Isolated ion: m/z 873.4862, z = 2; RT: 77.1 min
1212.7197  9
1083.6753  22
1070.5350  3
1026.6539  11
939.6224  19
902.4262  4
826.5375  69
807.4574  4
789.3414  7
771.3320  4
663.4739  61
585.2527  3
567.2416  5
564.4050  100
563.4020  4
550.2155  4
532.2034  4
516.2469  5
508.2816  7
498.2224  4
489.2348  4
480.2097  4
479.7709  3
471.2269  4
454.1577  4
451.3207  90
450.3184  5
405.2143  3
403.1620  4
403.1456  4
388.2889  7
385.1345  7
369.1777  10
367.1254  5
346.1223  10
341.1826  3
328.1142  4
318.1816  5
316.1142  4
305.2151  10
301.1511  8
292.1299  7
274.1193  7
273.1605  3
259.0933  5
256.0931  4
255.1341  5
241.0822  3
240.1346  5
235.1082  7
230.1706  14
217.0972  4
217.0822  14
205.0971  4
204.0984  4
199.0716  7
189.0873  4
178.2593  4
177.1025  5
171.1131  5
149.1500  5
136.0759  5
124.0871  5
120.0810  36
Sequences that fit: {"LGFSEEGSLYVLK[+304.2071]": "99%"}
Modified residues: a TMTpro tag on K13 | Intensity explained: 78% | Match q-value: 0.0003 | Source protein: Calsequestrin-2 (Casq2, O09161) | Residues: 106-118 | Species: Mus musculus | Neutral mass: 1744.958 Da
Fragment annotation:
ion	m/z
y1	451.32
y2	564.41
y3	663.47
y4	826.54
y5	939.62
y6	1026.65
y7	1083.68
y8	1212.72
b2	171.11
b3	318.18
b4	405.21
b5-H2O	516.25
b8-H2O	789.34
b9-H2O	902.43
internal GF-CO	177.10
internal SE-CO	189.09
internal SE-H2O	199.07
internal GF	205.10
internal SE	217.08
internal FS-H2O	217.10
internal FS	235.11
internal EE-H2O	241.08
internal EE	259.09
internal GFS-H2O	274.12
internal GFS	292.13
internal EEG	316.11
internal SEE-H2O	328.11
internal SEE	346.12
internal SEEG	403.15
immonium F	120.08
immonium Y	136.08
tag ion	305.22

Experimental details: The material is from Mus musculus. Experimental condition: material: heart. Proteins were cut into peptides with trypsin. Acquisition: HCD on Orbitrap Fusion Lumos.